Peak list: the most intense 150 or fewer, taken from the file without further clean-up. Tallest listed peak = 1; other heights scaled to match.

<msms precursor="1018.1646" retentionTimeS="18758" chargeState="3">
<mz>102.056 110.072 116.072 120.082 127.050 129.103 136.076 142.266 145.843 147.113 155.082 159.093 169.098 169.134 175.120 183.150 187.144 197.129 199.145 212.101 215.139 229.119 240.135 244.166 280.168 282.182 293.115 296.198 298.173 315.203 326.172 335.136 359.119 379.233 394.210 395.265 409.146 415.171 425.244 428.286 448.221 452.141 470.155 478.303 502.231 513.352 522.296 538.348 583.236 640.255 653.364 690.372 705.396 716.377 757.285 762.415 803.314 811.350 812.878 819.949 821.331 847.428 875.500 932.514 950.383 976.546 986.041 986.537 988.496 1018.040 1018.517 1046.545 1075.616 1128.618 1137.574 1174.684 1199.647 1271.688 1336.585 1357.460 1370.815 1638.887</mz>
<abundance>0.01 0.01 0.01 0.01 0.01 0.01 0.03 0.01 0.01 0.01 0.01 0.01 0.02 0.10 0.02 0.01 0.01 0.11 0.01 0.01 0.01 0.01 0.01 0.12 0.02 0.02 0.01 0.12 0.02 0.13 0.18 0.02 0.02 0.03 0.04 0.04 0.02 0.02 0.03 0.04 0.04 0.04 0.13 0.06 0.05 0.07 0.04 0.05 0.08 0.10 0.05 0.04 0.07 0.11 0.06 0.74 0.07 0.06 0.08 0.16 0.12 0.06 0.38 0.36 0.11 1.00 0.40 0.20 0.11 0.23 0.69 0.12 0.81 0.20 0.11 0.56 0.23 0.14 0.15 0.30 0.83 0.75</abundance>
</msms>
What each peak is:
y1	147.113
y2	244.166
y3	315.203
y4	428.286
y6	705.396
y7	762.415
y8	875.500
y9	976.546
y10	1075.616
y11	1174.684
y13	1370.815
b8	821.331
b9	950.383
y1-H2O	129.103
y3-NH3	298.173
b5-H2O	470.155
b6-H2O	583.236
b7-H2O	640.255
b8-H2O	803.314
a1	102.056
int. AP	169.098
int. PV-CO	169.134
int. TI-CO	187.144
int. PV	197.129
int. VV	199.145
int. TI	215.139
int. DI	229.119
int. IAP	282.182
int. YE	293.115
int. PVV	296.198
int. PVE	326.172
int. GNY	335.136
int. AGDD	359.119
int. PVVV	395.265
int. IGNY	448.221
int. PVEPV	522.296
imm(Y)	136.076
Top candidate: EAGDDIGYEDEYPVEPVVVTIGNYIAPK
P(correct): 90%
Not ruled out: none
Modified residues: none
Monoisotopic mass: 3051.4601 Da
Explained intensity: 54%
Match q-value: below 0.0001
Protein match: Coatomer subunit gamma (BN1205_020600, B6KDL6)
Protein positions: 905-932
Species: Toxoplasma gondii
Precursor neutral mass: 3051.472 Da
Order taken from the database: E1-Y8, D10-E15, P16-V17, N23-Y24

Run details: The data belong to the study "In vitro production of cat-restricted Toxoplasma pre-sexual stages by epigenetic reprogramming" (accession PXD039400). Species listed for the study: Homo sapiens and Toxoplasma gondii RH. Protease used: trypsin. Run on Q Exactive HF.